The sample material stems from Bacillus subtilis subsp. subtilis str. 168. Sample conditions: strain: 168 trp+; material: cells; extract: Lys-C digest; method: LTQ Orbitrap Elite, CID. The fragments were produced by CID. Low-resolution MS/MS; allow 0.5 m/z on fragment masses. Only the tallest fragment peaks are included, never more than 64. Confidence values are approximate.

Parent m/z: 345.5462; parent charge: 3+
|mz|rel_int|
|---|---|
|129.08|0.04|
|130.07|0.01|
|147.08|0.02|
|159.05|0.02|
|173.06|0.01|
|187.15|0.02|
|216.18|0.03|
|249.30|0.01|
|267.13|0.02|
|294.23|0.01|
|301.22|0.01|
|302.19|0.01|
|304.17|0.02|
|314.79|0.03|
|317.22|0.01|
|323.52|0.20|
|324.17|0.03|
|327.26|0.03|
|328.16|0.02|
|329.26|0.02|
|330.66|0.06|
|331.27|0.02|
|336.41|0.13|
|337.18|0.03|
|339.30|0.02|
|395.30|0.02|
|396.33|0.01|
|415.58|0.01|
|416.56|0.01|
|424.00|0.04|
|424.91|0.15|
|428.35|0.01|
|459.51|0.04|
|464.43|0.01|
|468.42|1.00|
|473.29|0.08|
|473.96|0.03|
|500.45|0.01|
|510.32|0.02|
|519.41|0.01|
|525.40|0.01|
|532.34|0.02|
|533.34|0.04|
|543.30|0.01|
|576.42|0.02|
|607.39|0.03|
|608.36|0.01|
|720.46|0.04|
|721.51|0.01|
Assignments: 129.08 = y1-H2O, 147.08 = y1, 159.05 = a2, 187.15 = b2, 304.17 = y5(2+), 329.26 = y3-H2O, 424.91 = y7(2+), 468.42 = y8(2+), 607.39 = y5, 608.36 = y5 isotope, 720.46 = y6, 721.51 = y6 isotope
Potential peptides:
1) VSKLPYSIK (confidence 0.99)
Modified residues: none | Chemical formula: C49H83N11O13 | Bond coverage: 5 of 8 | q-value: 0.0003 | Organism: Bacillus subtilis